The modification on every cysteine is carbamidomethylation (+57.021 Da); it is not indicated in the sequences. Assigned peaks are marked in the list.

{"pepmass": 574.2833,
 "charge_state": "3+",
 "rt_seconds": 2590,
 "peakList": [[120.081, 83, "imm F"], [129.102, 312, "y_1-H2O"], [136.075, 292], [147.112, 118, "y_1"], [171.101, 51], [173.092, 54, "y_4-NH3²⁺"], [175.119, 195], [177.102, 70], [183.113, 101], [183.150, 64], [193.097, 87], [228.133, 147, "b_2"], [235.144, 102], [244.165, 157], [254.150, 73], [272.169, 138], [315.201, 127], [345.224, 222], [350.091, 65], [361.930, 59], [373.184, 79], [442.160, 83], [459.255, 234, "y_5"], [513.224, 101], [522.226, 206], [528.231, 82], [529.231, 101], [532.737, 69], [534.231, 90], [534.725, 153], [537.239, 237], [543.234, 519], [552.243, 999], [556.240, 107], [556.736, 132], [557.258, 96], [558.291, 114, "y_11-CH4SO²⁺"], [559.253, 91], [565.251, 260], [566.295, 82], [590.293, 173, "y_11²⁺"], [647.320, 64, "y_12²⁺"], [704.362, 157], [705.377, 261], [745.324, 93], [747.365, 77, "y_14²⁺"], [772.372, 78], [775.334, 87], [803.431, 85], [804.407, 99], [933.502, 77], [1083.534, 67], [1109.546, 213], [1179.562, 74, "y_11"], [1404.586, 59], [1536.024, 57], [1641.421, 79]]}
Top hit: INAENPSKNFM(ox)PSAGK
Estimated probability: 90%
Runners-up: none
Modifications: oxidation on M11; Molecular formula: C73H117N21O25S; Mass error: +1.8 ppm; Matched intensity: 18%; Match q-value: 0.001; Organism: Bacillus atrophaeus; Residues the ladder does not order: I1-N2, A3-E4, P6-M11, P12-G15

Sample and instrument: The sample was prepared from Bacillus atrophaeus ATCC 9372. Sample conditions: strain: ATCC 9372; material: spores; extract: SDS-PAGE single band, trypsin digest. Enzymatic digestion was performed using trypsin. Note that the instrument was Q Exactive HF.